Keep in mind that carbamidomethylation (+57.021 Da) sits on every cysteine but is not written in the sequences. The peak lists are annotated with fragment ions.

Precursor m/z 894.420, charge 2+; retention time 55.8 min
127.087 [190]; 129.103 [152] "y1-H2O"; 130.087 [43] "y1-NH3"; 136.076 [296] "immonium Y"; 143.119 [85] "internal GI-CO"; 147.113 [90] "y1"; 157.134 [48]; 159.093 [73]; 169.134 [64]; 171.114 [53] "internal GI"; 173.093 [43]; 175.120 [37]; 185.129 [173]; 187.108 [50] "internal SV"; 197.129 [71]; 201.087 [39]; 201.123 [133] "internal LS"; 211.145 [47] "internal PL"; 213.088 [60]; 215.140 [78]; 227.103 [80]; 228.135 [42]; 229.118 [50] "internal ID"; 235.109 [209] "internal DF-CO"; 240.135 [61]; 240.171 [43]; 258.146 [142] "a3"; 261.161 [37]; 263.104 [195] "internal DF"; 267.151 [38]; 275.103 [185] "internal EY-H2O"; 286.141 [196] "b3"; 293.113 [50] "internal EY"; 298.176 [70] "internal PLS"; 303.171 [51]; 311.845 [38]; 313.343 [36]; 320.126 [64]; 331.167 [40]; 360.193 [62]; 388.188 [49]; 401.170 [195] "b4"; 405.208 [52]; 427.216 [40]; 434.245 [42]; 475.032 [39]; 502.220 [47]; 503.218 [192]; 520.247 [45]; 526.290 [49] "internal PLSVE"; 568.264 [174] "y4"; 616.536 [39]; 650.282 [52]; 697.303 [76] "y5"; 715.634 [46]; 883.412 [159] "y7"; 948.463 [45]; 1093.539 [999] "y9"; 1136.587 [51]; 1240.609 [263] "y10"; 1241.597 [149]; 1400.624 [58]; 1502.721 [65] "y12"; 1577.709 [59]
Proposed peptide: DGIDFFPLSVEYEEK - firm
PTMs: none
Chemical formula: C83H118N16O28
Theoretical neutral mass: 1786.8301 Da
Bond coverage: 8 of 14
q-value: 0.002
Neutral mass: 1786.825 Da
Order not shown by the fragments: D1-I3, P7-L8, S9-V10, Y12-E14

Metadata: Proteins were subjected to digestion with trypsin. Spectrometer: Q Exactive.